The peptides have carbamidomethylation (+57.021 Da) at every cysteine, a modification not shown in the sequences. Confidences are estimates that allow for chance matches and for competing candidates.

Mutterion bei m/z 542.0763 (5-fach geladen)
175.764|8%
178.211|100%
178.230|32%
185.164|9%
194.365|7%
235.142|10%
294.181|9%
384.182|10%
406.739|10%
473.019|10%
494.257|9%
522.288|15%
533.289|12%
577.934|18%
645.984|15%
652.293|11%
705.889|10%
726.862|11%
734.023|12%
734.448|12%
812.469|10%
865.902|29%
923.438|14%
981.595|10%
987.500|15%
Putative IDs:
* YVK(gg)NTHATTHNAYDLEVIDIFK 60%
Peak identities: b14++ 865.902; y4+ 522.288; y6+ 734.448; b12++ 726.862; a2+ 235.142; y2+ 294.181

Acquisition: The sample was obtained from Homo sapiens. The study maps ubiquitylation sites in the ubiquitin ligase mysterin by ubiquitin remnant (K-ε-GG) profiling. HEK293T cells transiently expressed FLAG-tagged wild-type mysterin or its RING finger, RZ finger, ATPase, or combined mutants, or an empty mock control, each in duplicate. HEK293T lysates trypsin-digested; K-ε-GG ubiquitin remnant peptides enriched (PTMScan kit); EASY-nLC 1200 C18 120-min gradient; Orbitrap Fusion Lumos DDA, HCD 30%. Experimental condition: strain: HEK293T; material: cells; genotype: mysterin RZ finger mutant (H4509A) overexpression; extract: K-ε-GG ubiquitin remnant peptide enrichment. Cleaved with trypsin. For these measurements the instrument was Orbitrap Fusion Lumos and fragmentation was done by HCD.